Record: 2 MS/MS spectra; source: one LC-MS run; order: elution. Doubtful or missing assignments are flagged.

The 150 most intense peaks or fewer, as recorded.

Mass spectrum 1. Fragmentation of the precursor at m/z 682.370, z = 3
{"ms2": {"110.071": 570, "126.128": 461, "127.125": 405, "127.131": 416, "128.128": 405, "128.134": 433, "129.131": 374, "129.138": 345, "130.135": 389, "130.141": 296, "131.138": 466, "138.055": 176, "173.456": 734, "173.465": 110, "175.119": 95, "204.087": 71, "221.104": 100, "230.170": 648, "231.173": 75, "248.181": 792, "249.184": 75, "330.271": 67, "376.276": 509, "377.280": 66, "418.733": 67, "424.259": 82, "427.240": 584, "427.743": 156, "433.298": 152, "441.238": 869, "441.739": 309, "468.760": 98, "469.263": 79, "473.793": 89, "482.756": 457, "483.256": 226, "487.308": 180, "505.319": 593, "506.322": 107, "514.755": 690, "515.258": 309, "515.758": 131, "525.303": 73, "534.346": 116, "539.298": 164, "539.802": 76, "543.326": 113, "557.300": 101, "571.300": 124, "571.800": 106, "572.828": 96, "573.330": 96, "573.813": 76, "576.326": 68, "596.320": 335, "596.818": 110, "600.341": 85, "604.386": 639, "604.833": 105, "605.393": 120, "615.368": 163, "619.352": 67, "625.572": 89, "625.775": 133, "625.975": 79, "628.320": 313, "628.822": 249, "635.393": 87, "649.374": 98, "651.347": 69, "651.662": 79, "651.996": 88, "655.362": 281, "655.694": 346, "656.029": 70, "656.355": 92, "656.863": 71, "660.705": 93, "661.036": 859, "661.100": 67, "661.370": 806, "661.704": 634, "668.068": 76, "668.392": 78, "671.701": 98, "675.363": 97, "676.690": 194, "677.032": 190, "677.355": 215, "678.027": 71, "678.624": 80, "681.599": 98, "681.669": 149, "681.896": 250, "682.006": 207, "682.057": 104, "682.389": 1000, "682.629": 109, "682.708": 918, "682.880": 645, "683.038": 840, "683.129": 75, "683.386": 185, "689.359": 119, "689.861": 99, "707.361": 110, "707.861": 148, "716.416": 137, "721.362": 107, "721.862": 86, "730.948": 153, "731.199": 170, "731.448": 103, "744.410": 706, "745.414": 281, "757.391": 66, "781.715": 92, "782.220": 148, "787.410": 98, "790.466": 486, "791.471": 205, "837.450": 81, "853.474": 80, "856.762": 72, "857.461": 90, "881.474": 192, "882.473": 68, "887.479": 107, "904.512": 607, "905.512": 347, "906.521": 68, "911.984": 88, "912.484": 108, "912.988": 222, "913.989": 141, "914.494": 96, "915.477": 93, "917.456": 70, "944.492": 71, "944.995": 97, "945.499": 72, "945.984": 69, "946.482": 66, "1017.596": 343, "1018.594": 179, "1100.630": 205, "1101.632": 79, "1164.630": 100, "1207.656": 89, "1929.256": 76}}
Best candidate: K(+229.16)EQEHM(+15.99)INWVEK(+229.16)
Confidence: 0.75
Other possibilities: (+229.16)-KEQEHM(+15.99)INWVEK(+229.16) (confidence 0.20)
The site of the modification is ambiguous.
Neutral mass: 2044.088 Da
Assignments for the first candidate: 376.276 [y1 +K(+229.16)], 505.319 [y2 +E], 604.386 [y3 +V], 790.466 [y4 +W], 904.512 [y5 +N], 1017.596 [y6 +I], 1164.630 [y7 +M(+15.99)], 651.347 [y8²⁺ +H], 487.308 [b2 +K(+229.16)E], 615.368 [b3 +Q], 744.410 [b4 +E], 881.474 [b5 +H], 441.238 [b5²⁺], 514.755 [b6²⁺ +M(+15.99)], 571.300 [b7²⁺ +I], 628.320 [b8²⁺ +N], 721.362 [b9²⁺ +W], 887.479 [y5-NH3], 1100.630 [y7-CH4SO], 573.813 [y7-H2O²⁺], 619.352 [y8-CH4SO²⁺], 707.361 [y9-NH3²⁺], 330.271 [a1], 716.416 [a4], 853.474 [a5], 661.036 [precursor-CH4SO³⁺], 676.690 [precursor-NH3³⁺], 110.071 [imm. H], 230.170 [cleaved tag], 126.128 [reporter ion], 127.125 [reporter ion], 127.131 [reporter ion], 128.128 [reporter ion], 128.134 [reporter ion], 129.131 [reporter ion], 129.138 [reporter ion], 130.135 [reporter ion], 130.141 [reporter ion], 131.138 [reporter ion], 231.173 [cleaved tag isotope], 377.280 [y1 isotope], 441.739 [b5²⁺ isotope], 506.322 [y2 isotope], 515.258 [b6²⁺ isotope], 515.758 [b6²⁺ 2nd isotope], 571.800 [b7²⁺ isotope], 605.393 [y3 isotope], 628.822 [b8²⁺ isotope], 661.370 [precursor-CH4SO³⁺ isotope], 661.704 [precursor-CH4SO³⁺ 2nd isotope], 707.861 [y9-NH3²⁺ isotope], 721.862 [b9²⁺ isotope], 745.414 [b4 isotope], 791.471 [y4 isotope], 882.473 [b5 isotope], 905.512 [y5 isotope], 906.521 [y5 2nd isotope], 1018.594 [y6 isotope], 1101.632 [y7-CH4SO isotope]

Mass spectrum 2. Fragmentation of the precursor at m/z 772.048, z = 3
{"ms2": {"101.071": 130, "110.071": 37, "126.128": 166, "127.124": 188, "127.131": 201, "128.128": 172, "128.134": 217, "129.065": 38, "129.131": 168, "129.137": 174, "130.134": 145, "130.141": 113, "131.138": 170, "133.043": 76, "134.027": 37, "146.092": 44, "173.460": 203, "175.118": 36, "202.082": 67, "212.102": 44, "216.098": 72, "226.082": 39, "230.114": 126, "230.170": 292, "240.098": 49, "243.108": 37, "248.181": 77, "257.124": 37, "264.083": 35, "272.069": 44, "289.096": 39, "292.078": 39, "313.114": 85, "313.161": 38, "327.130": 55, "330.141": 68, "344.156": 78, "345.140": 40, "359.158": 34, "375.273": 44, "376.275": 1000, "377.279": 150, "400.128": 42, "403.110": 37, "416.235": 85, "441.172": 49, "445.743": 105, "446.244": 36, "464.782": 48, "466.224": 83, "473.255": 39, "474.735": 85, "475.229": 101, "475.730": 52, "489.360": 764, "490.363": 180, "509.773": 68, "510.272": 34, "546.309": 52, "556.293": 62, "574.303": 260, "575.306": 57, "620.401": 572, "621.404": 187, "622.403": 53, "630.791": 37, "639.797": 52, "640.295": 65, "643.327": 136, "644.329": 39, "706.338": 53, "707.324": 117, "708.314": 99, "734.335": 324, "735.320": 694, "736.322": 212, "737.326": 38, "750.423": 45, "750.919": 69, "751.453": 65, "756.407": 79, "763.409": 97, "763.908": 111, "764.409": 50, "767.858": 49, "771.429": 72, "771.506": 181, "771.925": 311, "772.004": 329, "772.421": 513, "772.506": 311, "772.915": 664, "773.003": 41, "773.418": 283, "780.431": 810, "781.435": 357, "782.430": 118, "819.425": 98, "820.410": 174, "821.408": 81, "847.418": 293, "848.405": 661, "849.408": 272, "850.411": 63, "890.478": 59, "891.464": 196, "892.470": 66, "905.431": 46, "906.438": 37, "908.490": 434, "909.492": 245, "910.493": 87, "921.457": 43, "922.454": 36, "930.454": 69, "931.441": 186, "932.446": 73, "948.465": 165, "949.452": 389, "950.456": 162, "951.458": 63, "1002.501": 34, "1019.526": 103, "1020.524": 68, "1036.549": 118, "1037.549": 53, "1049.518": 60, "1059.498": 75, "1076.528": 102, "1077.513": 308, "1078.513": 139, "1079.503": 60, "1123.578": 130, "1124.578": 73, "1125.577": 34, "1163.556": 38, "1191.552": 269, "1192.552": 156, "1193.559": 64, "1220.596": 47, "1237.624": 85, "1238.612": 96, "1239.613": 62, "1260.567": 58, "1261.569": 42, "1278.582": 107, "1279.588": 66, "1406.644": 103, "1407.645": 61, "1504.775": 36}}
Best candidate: (+229.16)-GEGTC(+57.02)ITQ(+0.98)NSQQC(+57.02)MLK(+229.16)
Confidence: 0.80
Other possibilities: (+229.16)-GEGTC(+57.02)ITQN(+0.98)SQQC(+57.02)MLK(+229.16) (confidence 0.15)
The site of the modification is ambiguous.
Neutral mass: 2313.122 Da
Assignments for the first candidate: 376.275 [y1 +K(+229.16)], 489.360 [y2 +L], 620.401 [y3 +M], 780.431 [y4 +C(+57.02)], 908.490 [y5 +Q], 1036.549 [y6 +Q], 1123.578 [y7 +S], 1237.624 [y8 +N], 416.235 [b2 +(+229.16)-GE], 473.255 [b3 +G], 574.303 [b4 +T], 734.335 [b5 +C(+57.02)], 847.418 [b6 +I], 948.465 [b7 +T], 1077.513 [b8 +Q(+0.98)], 1191.552 [b9 +N], 1278.582 [b10 +S], 1406.644 [b11 +Q], 763.409 [y4-NH3], 891.464 [y5-NH3], 1019.526 [y6-NH3], 1220.596 [y8-NH3], 556.293 [b4-H2O], 930.454 [b7-H2O], 1059.498 [b8-H2O], 1260.567 [b10-H2O], 546.309 [a4], 706.338 [a5], 819.425 [a6], 1049.518 [a8], 1163.556 [a9], 202.082 [internal NS], 216.098 [internal SQ], 257.124 [internal QQ], 264.083 [internal C(+57.02)M-CO], 289.096 [internal QC(+57.02)], 292.078 [internal C(+57.02)M], 327.130 [internal TQ(+0.98)N-H2O], 330.141 [internal NSQ], 344.156 [internal SQQ], 345.140 [internal TQ(+0.98)N], 101.071 [imm. Q], 133.043 [imm. C(cam)], 230.170 [cleaved tag], 126.128 [reporter ion], 127.124 [reporter ion], 127.131 [reporter ion], 128.128 [reporter ion], 128.134 [reporter ion], 129.131 [reporter ion], 129.137 [reporter ion], 130.134 [reporter ion], 130.141 [reporter ion], 131.138 [reporter ion], 377.279 [y1 isotope], 490.363 [y2 isotope], 575.306 [b4 isotope], 621.404 [y3 isotope], 622.403 [y3 2nd isotope], 764.409 [y4-NH3 isotope], 781.435 [y4 isotope], 892.470 [y5-NH3 isotope], 909.492 [y5 isotope], 910.493 [y5 2nd isotope], 1020.524 [y6-NH3 isotope], 1037.549 [y6 isotope], 1078.513 [b8 isotope], 1124.578 [y7 isotope], 1125.577 [y7 2nd isotope], 1192.552 [b9 isotope], 1193.559 [b9 2nd isotope], 1261.569 [b10-H2O isotope], 1279.588 [b10 isotope], 1407.645 [b11 isotope]

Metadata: The sample was obtained from Homo sapiens. The sample was digested using trypsin. Fragmentation by HCD; spectra measured on Orbitrap Fusion.